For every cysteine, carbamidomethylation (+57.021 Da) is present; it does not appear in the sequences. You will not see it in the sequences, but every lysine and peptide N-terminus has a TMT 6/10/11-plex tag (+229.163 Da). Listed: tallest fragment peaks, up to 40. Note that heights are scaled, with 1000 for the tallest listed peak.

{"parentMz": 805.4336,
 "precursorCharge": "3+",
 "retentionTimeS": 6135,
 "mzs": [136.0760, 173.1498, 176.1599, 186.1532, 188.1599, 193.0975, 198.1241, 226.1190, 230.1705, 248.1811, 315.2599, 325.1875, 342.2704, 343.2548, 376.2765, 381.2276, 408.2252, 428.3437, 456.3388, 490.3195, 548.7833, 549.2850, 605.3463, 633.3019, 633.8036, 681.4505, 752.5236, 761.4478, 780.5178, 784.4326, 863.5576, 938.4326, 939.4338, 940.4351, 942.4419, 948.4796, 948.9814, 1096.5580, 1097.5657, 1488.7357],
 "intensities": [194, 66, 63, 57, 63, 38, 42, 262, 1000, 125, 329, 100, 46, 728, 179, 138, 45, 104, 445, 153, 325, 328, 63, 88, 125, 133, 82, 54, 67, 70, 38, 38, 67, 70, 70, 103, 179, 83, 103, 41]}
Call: LLPQVM[Oxidation]YLDGYDRDNK (secure)
Elemental formula: C102[13C]8H174N24[15N]2O32S | Intensity explained: 79% | Bond coverage: 9 of 15 | From protein: Acidic leucine-rich nuclear phosphoprotein 32 family member A (Anp32a, O35381) | Location: 138-153 | Taxon: Mus musculus | Order not shown by the fragments: P3-Q4, M6-D9, G10-D12
Fragment matches: 230.1705 is whole tag; 343.2548 is b1; 456.3388 is b2; 315.2599 is a1; 549.2850 is y7++ 13C; 548.7833 is y7++; 226.1190 is int(PQ); 136.0760 is Y immonium; 376.2765 is y1; 490.3195 is y2; 381.2276 is y4++; 681.4505 is b4; 428.3437 is a2; 1097.5657 is y7 13C; 325.1875 is int(PQV); 1096.5580 is y7; 752.5236 is a5; 780.5178 is b5; 605.3463 is y3; 761.4478 is y4; 198.1241 is int(PQ-CO); 863.5576 is b6-CH4SO

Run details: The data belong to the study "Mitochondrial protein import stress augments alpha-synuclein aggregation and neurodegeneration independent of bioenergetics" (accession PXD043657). The sample was prepared from Mus musculus. Mouse model of Parkinson disease expressing A53T alpha-synuclein was compared with the same model carrying a mild mitochondrial protein import clogger (Ant1 mutant). Detergent-insoluble fractions of spinal cord were analysed by TMT proteomics to find co-aggregating mitochondrial proteins. Recorded for this sample: material: spinal cord, Triton X-100 insoluble fraction; extract: 0.5% Triton X-100 insoluble fraction. Proteins were subjected to digestion with trypsin. Measured on Orbitrap Fusion Lumos.